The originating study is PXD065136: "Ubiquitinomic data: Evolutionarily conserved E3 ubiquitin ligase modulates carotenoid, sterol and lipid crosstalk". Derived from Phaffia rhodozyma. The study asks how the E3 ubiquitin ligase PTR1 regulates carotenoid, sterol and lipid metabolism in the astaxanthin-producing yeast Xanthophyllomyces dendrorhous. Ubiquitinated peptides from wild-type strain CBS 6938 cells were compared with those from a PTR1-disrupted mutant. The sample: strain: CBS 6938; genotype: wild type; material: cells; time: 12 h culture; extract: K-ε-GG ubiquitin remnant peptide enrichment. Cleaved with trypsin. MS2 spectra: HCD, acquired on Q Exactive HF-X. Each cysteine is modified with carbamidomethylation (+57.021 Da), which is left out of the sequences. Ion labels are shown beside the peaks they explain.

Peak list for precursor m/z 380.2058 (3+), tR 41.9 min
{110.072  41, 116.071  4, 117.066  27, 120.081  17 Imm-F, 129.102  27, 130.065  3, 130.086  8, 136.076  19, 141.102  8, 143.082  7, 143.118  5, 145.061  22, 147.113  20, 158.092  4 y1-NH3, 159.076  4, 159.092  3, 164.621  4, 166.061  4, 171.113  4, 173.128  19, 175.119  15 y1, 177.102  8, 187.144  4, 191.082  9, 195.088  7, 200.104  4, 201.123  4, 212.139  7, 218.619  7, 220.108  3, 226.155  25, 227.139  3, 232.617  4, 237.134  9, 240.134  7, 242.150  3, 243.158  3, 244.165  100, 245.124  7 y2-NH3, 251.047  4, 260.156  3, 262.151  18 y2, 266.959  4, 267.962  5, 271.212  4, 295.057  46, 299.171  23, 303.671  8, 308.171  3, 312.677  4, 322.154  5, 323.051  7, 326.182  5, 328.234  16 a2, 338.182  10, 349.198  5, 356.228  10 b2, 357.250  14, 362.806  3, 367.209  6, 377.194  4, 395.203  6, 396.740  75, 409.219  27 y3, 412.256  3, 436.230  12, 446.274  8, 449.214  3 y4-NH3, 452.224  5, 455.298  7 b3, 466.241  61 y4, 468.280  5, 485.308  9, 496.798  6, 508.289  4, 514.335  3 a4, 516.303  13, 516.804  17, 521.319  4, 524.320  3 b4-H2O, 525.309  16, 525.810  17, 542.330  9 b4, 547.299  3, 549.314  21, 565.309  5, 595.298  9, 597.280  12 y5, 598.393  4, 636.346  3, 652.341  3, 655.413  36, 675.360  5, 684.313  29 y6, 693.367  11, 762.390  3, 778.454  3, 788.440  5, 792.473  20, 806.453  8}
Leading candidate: K[GG]IVSMGFSR
Match probability: 0.99
Runners-up: none
Modifications: a diglycine remnant of ubiquitin on K1 | Formula: C49H83N15O14S | Calculated mass: 1137.5965 Da | Error: -0.8 ppm | Share of listed intensity explained: 20% | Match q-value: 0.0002 | Source protein: Synaptic vesicle protein EHS-1 and related EH domain proteins (A0A0F7SF04) | Position in protein: 1388-1396 | Organism: Phaffia rhodozyma